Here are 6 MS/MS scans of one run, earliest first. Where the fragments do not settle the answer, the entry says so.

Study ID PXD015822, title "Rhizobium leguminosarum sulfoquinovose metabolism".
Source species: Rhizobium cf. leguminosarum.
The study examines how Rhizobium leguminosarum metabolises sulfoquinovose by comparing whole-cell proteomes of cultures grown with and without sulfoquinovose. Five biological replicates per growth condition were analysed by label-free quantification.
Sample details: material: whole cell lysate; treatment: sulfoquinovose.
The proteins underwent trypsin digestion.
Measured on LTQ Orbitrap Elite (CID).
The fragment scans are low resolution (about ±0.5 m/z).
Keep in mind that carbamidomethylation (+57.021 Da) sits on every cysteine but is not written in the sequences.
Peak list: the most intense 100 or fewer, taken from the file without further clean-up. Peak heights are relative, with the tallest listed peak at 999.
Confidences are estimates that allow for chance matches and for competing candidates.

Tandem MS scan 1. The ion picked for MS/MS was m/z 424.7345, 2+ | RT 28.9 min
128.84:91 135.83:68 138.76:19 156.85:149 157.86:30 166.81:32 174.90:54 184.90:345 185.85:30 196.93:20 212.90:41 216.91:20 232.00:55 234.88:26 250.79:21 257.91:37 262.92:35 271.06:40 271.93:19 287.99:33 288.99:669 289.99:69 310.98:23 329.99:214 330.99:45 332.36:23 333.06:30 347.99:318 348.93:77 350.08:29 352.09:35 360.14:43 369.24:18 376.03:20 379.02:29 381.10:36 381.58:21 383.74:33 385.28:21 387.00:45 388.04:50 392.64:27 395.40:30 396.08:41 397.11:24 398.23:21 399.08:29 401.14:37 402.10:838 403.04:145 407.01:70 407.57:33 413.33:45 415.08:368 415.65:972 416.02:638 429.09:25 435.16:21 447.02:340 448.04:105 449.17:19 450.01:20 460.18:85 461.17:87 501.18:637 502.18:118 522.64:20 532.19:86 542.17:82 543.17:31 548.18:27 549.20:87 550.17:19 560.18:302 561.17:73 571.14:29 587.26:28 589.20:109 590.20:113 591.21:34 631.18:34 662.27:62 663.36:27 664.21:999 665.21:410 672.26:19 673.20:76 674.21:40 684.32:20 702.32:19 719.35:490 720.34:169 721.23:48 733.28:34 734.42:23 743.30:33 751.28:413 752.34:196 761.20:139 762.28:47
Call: PSYVLGGR
Confidence: probable
Close rivals: nothing close
Residues the ladder does not order: none
Peak assignments:
664.21: y6
415.65: prec-H2O++
402.10: y4
288.99: y3
501.18: y5
751.28: y7
665.21: y6 isotope
184.90: b2
447.02: b4
347.99: b3
560.18: b5
329.99: b3-H2O
752.34: y7 isotope
156.85: a2
403.04: y4 isotope
502.18: y5 isotope
589.20: a6
448.04: b4 isotope
532.19: a5
542.17: b5-H2O
561.17: b5 isotope
135.83: imm(Y)
232.00: y2
174.90: y1
733.28: y7-H2O
543.17: b5-H2O isotope
429.09: b4-H2O

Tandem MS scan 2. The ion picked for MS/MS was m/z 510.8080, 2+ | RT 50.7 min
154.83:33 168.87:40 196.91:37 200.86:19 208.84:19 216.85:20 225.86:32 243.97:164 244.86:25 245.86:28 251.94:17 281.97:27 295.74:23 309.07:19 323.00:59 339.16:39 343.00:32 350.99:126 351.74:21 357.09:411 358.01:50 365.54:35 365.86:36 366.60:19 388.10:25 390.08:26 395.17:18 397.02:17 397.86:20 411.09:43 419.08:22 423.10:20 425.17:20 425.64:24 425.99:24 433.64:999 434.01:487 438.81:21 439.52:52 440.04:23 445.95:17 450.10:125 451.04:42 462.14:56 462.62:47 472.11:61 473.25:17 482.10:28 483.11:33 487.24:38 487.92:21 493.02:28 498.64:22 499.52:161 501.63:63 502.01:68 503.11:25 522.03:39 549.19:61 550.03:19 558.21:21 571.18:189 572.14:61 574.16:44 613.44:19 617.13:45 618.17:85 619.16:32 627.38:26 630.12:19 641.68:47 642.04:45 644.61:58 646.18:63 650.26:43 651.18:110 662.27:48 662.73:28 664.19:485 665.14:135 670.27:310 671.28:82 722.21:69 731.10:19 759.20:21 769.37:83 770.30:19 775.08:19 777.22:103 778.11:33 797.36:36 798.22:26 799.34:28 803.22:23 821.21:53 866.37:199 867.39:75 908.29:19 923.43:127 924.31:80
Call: no reliable match

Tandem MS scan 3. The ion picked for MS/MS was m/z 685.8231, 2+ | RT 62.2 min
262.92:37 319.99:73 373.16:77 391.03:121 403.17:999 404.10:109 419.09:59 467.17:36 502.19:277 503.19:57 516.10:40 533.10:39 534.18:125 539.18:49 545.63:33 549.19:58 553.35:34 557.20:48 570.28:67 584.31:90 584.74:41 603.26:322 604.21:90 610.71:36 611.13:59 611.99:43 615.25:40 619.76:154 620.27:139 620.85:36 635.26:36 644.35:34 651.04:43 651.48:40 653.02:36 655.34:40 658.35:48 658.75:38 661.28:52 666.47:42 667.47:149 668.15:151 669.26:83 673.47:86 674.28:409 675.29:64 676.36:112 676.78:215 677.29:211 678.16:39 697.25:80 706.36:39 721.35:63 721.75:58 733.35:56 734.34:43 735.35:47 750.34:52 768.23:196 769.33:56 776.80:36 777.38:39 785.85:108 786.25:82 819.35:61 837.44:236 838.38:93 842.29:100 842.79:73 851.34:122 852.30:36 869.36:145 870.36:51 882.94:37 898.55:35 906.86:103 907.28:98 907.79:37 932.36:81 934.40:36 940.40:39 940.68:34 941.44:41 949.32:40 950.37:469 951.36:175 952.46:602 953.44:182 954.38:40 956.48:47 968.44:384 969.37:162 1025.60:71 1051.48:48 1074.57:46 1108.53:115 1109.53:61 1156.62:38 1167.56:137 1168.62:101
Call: none found

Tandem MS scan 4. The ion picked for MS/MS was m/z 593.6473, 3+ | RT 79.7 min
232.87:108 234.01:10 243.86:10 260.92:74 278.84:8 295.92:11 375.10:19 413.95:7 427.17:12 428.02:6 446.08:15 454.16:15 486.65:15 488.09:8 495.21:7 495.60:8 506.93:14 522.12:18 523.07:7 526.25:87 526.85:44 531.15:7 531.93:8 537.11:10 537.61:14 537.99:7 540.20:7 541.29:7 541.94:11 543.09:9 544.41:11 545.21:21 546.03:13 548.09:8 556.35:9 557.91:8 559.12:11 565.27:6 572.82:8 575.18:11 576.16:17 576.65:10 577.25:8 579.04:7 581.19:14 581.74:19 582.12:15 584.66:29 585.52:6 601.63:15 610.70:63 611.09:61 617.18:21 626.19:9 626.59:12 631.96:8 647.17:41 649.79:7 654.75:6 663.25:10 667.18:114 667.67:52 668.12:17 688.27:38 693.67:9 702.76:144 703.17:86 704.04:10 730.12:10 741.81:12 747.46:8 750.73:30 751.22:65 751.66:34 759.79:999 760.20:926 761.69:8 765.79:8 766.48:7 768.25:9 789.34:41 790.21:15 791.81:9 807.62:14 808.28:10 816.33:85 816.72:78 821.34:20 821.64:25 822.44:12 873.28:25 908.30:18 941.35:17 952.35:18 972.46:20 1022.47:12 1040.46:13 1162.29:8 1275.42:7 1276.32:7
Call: no peptide assigned

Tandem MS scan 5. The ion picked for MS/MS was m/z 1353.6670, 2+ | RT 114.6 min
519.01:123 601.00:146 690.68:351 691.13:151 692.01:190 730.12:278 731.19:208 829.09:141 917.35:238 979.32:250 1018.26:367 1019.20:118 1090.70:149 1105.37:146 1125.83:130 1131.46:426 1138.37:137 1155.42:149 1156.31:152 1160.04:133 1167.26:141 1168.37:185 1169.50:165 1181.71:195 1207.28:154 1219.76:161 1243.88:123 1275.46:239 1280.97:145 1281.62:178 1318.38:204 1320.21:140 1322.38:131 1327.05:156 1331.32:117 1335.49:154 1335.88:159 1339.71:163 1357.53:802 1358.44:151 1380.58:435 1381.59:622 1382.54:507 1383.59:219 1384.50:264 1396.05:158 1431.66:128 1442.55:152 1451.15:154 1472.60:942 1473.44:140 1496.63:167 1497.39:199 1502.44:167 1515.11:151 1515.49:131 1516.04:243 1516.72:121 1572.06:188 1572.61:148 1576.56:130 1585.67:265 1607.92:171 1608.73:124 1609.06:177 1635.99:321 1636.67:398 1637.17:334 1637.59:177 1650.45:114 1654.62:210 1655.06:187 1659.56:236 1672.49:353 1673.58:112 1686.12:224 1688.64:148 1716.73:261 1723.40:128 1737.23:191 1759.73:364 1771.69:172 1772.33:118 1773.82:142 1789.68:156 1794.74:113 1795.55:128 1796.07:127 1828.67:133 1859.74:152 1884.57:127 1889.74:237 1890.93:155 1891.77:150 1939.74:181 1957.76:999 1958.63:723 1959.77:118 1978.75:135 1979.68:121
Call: IMLFDEPTSSLDPELTGEVLNVMR
Confidence: probable
Close rivals: nothing close
Residues the ladder does not order: I1-E6, P7-T8, P13-E14, G17-L20, N21-R24
Peak assignments:
1957.76: y18
1472.60: y13
1357.53: y12
1958.63: y18 isotope
1131.46: y10
1018.26: y9
1759.73: y16
1585.67: y14
979.32: y18++
917.35: y8
1771.69: b16-H2O
1789.68: b16
1358.44: y12 isotope
1688.64: b15
1473.44: y13 isotope
1828.67: b17-H2O
519.01: y4
1019.20: y9 isotope

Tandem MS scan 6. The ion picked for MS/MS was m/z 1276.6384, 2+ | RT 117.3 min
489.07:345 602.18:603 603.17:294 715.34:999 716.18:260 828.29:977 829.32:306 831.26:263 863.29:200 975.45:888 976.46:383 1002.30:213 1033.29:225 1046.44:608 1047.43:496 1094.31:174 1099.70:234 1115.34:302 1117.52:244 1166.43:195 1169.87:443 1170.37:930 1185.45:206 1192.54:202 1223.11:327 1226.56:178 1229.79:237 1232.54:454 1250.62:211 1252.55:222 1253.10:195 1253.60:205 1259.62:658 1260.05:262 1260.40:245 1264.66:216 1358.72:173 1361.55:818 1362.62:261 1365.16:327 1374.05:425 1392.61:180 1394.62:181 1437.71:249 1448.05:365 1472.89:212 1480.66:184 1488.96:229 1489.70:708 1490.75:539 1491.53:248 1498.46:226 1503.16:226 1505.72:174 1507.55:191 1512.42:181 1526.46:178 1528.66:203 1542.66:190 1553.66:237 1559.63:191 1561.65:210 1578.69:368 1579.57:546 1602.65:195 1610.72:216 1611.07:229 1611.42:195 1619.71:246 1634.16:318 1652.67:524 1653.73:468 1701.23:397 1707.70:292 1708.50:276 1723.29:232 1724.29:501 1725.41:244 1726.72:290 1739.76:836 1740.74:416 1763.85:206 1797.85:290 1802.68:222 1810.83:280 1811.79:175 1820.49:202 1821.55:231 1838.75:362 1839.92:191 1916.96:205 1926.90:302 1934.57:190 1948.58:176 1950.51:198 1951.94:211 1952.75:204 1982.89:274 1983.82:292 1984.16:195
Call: no confident match